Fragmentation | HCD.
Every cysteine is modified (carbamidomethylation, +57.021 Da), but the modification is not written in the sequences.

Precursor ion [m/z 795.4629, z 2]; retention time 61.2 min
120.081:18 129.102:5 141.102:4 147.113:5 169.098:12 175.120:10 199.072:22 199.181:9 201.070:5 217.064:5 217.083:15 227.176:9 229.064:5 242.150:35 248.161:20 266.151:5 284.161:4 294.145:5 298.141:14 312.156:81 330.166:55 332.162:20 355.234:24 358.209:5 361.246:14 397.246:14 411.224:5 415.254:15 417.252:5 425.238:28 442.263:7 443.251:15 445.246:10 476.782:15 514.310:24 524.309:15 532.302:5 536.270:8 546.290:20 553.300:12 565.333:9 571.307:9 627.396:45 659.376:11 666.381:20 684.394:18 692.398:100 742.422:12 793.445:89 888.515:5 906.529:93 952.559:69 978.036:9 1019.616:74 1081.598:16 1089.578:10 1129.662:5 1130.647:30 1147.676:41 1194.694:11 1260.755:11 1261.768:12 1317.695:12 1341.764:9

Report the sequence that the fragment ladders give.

For the precursor at m/z 795.4629 in charge state 2+, the neutral mass is 1588.911 Da.

Take water plus a proton (19.018) as the start and read the y series from the C-terminus:
y1 147.113: +128.095 = K
y2 248.161: +101.048 = T
y3 361.246: +113.085 = L/I
y4 524.309: +163.063 = Y
y6 692.398: +168.089 = possibly A + P (order not shown)
y7 793.445: +101.047 = T
y8 906.529: +113.084 = L/I
y9 1019.616: +113.087 = L/I
y10 1147.676: +128.060 = Q
y11 1260.755: +113.079 = L/I
The whole peptide (MH+) lies 329.16 above the last y ion, matching an unread stretch

b series (read from the N-terminus; start 1.007, a proton):
b2 217.083: +216.076 = possibly D + T, or E + S (order not shown)
b3 330.166: +113.083 = L/I
b4 443.251: +113.085 = L/I
b5 571.307: +128.056 = Q
b6 684.394: +113.087 = L/I

Putting the steps together: <216.076>LLQLLT<168.089>YLTK. This is not a full sequence. L is written for L/I.

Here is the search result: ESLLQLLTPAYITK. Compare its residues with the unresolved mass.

216.076: ES, 216.075 by calculation
168.089: PA, 168.090 by calculation
Peptide mass: 1588.908 Da (calculated).

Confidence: 99%
Assignments:
ion	m/z
y6	692.398
y8	906.529
y7	793.445
b3-H2O	312.156
y9	1019.616
b3	330.166
y10	1147.676
internal LQ	242.150
y10-NH3	1130.647
b4-H2O	425.238
internal LLQ	355.234
b2-H2O	199.072
internal PAYIT	546.290
b6-H2O	666.381
internal PAY	332.162
y2	248.161
b6	684.394
y4	524.309
b2	217.083
a4	415.254
b4	443.251
y3	361.246
b5-H2O	553.300
internal PA	169.098
y11 iso1	1261.768
y11	1260.755
internal PAYI	445.246
b5	571.307
internal LL-CO	199.181
internal LL	227.176
y10-H2O++	565.333
y1-H2O	129.102
y1	147.113
y10-H2O	1129.662
y8-H2O	888.515
internal PA-CO	141.102